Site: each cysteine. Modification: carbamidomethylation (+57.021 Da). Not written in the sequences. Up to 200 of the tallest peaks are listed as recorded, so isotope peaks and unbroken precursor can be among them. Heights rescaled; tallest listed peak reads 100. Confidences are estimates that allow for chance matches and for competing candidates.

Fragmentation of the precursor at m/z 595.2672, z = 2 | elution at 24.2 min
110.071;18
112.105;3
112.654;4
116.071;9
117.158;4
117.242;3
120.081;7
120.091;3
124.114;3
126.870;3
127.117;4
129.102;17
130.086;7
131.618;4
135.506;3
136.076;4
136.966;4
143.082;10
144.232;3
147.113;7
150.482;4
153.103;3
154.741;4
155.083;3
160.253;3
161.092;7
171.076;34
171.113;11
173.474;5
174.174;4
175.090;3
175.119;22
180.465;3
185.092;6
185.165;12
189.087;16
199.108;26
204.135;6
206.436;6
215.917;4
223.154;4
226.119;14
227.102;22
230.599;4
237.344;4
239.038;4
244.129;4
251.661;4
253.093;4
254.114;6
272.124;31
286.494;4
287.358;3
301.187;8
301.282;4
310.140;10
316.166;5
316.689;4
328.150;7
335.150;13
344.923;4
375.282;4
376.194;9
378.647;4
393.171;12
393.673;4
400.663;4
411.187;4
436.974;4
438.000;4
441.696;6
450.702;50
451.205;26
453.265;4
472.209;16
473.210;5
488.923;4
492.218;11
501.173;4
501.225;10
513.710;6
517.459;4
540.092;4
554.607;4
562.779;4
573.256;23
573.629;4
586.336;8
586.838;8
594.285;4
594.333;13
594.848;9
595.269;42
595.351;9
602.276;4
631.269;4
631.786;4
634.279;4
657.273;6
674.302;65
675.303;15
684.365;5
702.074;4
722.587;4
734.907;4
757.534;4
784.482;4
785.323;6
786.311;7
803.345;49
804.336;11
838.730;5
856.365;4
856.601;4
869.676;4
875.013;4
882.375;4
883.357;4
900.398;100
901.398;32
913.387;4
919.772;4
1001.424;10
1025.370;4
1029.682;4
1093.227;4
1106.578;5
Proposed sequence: STTPETTHCR, 99%
Modifications: only the fixed ones
Elemental formula: C46H76N16O19S
Calculated monoisotopic mass: 1188.5193 Da
Precursor error: +0.4 ppm
Protein match: Zinc finger and BTB domain-containing protein 20 (ZBTB20, Q9HC78)
Residues: 303-312
Observed mass: 1188.520 Da
Assigned peaks: 900.398 y7, 674.302 y5, 450.702 y7^2, 803.345 y6, 595.269 prec^2, 171.076 b2-H2O, 901.398 y7 M+1, 272.124 b3-H2O, 199.108 internal TP, 451.205 y7^2 M+1, 573.256 y4, 175.119 y1, 227.102 internal PE, 110.071 imm(H), 472.209 y3, 189.087 b2, 675.303 y5 M+1, 335.150 y2, 393.171 y6-H2O^2, 171.113 internal TP-CO, 492.218 y8-H2O^2, 501.225 y8^2, 310.140 internal TPE-H2O, 328.150 internal TPE, 161.092 a2, 441.696 y7-H2O^2, 657.273 y5-NH3, 473.210 y3 M+1, 393.673 y6-H2O^2 M+1

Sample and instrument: Organism: Homo sapiens. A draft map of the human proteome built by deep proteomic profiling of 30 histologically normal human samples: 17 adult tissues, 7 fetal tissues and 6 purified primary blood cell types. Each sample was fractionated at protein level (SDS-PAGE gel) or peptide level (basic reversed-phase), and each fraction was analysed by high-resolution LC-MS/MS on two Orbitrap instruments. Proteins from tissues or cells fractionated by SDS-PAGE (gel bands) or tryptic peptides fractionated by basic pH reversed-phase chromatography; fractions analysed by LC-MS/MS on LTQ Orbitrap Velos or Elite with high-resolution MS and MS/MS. Conditions of this sample: clinical group: histologically normal; time: adult; material: ovary; extract: basic reversed-phase peptide fractionation; method: basic reversed-phase fractionation, LTQ Orbitrap Elite; fraction: 01. Dissociation method: HCD.